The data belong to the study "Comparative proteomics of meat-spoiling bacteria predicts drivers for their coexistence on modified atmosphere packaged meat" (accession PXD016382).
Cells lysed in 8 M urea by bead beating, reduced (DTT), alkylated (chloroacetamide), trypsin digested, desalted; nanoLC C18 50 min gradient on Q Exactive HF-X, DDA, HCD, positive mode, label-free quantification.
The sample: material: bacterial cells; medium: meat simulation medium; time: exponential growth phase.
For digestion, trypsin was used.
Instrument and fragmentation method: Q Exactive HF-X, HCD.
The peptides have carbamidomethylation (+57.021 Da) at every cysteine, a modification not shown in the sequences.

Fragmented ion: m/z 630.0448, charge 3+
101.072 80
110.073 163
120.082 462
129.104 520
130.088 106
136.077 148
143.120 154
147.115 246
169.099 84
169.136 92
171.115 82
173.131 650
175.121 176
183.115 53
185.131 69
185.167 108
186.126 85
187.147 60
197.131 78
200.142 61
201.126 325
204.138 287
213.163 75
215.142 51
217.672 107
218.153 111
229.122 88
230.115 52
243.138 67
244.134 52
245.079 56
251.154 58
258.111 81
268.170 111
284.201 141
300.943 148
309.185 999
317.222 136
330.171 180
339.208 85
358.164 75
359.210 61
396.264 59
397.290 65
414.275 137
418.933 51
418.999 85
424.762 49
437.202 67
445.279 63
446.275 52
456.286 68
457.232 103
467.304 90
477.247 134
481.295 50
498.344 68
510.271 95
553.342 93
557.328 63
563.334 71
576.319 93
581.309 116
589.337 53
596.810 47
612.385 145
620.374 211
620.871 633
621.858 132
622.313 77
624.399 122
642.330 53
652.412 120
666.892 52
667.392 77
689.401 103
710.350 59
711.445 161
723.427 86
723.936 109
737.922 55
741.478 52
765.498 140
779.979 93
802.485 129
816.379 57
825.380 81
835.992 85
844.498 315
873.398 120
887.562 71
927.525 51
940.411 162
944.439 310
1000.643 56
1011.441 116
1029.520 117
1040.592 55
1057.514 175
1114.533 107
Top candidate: TVEILKQDLHSPLPVAK
Confidence: almost certain, 99%
Chemical formula: C86H146N22O25 | Error: +15.7 ppm | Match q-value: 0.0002 | From protein: ATP synthase subunit alpha (atpA, A0AAW9K0G7) | Location: 416-432 | Organism: Carnobacterium maltaromaticum | Order not shown by the fragments: T1-V2, K6-D8, S11-L13
Annotated peaks: 173.131 = a2 | 129.104 = y1-H2O | 201.126 = b2 | 844.498 = y15++ | 147.115 = y1 | 330.171 = b3 | 110.073 = Imm-H | 711.445 = y7 | 414.275 = y4 | 317.222 = y3 | 268.170 = internal PVA | 218.153 = y2 | 130.088 = y1-NH3 | 779.979 = y14++ | 723.427 = y13++ | 835.992 = b15++ | 101.072 = Imm-Q | 667.392 = y12++ isotope | 563.334 = y15+++ | 200.142 = y2-H2O | 396.264 = y4-H2O | 1040.592 = b9 | 737.922 = b13++ | 589.337 = b10++ | 183.115 = b2-H2O | 666.892 = y12++ | 927.525 = b8 | 481.295 = y9++ | 424.762 = y8++
Likely co-fragmented peptide: VIKDPVILADDEATYAR/3 at m/z 630.35, with 175.121 = y1 | 213.163 = b2 | 456.286 = b4 | 510.271 = y4 | 553.342 = b5 | 581.309 = y5 | 652.412 = b6 | 710.350 = y6 | 765.498 = b7 | 825.380 = y7 | 940.411 = y8 | 1011.441 = y9